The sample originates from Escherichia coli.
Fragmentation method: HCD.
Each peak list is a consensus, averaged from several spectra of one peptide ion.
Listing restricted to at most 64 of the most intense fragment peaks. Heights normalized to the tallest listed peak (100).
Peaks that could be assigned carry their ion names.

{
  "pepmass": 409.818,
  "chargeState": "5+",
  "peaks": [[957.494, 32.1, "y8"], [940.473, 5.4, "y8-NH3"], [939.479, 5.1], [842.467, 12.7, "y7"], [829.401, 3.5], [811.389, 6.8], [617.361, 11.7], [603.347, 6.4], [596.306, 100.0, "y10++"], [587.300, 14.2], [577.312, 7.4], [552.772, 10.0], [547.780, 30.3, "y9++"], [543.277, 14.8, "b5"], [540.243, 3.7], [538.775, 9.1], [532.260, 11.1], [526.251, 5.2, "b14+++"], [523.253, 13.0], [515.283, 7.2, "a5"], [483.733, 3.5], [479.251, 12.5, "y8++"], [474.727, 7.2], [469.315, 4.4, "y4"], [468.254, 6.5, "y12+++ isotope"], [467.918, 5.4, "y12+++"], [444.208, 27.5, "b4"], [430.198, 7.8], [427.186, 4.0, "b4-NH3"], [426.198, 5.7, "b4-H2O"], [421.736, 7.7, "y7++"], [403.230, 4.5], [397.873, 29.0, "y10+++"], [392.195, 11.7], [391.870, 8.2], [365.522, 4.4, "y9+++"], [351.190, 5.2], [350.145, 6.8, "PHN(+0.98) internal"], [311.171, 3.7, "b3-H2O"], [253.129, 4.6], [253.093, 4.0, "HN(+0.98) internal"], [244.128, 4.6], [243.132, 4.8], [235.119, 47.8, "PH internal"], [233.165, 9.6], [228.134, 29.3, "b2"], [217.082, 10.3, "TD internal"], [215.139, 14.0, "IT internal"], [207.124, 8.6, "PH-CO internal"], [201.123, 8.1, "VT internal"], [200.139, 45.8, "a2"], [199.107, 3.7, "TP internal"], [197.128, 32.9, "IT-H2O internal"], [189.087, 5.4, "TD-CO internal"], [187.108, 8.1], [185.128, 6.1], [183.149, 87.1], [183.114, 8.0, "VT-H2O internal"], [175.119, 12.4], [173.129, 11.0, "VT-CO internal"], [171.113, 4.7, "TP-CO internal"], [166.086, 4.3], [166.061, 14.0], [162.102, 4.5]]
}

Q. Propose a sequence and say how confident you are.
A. NITDVTPIPHN(+0.98)GC(+57.02)RPPKK (99%)